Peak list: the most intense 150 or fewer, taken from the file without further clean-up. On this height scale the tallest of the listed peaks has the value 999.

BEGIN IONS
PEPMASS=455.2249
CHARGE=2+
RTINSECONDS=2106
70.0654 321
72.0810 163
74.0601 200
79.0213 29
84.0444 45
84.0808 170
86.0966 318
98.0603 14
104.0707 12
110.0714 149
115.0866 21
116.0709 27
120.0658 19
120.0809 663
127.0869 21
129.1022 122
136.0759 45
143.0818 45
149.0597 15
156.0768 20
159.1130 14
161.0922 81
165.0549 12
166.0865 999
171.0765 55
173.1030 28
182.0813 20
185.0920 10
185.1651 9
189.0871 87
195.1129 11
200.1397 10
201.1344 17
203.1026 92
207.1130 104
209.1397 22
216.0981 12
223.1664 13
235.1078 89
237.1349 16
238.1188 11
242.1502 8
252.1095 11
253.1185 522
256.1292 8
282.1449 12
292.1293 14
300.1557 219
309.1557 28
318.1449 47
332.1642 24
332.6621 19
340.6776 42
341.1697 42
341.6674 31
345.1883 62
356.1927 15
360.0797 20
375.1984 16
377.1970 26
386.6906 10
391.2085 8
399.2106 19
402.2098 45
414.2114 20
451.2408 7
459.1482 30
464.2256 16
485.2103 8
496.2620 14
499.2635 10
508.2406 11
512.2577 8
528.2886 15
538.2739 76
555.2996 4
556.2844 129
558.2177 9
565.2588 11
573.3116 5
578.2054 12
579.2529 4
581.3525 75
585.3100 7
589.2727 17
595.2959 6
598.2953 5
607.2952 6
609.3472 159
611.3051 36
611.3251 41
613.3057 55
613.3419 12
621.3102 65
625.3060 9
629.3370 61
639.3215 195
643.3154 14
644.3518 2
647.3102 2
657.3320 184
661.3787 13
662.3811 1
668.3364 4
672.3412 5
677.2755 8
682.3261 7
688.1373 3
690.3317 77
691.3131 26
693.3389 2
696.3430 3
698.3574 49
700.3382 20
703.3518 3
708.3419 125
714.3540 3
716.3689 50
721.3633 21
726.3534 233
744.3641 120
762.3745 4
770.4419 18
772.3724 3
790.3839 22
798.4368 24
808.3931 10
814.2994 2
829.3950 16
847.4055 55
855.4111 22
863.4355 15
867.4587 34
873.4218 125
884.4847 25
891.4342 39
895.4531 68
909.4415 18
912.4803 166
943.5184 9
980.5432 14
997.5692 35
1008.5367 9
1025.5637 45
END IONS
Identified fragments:
- y1, 166.0865
- y2, 253.1185
- y5, 508.2406
- y6, 565.2588
- y7, 721.3633
- y8, 808.3931
- b2, 189.0871
- b3, 345.1883
- b4, 402.2098
- b5, 499.2635
- b6, 556.2844
- b7, 657.3320
- b8, 744.3641
- y2-H2O, 235.1078
- y7-H2O, 703.3518
- y8-H2O, 790.3839
- b2-H2O, 171.0765
- b6-H2O, 538.2739
- b7-H2O, 639.3215
- b8-H2O, 726.3534
- a1, 74.0601
- a2, 161.0922
- a6, 528.2886
- a7, 629.3370
- a8, 716.3689
- precursor, 909.4415
- PGT-H2O internal, 238.1188
- PGT internal, 256.1292
- imm. P, 70.0654
- imm. F, 120.0809
Likeliest peptide: TSRGPGTSF
Conf.: 99%
Modified residues: none | Theoretical neutral mass: 908.4352 Da | Cleavages seen: 8 of 8 | Organism: Homo sapiens | Stretches of unproven order: none

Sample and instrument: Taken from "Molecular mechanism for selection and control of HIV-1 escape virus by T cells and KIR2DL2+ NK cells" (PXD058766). Species listed for the study: Homo sapiens and Human immunodeficiency virus 1. Sample details: strain: CD4.221-C*12:02; material: B lymphoblastoid cells; treatment: HIV-1 NL4-3 PolV472A infection; genotype: virus Pol V472A mutant; time: 3 days post infection; extract: HLA class I peptides (W6/32 immunoprecipitation); fraction: even fraction pool. Prep note: protease digestion skipped. Instrument used: Q Exactive HF.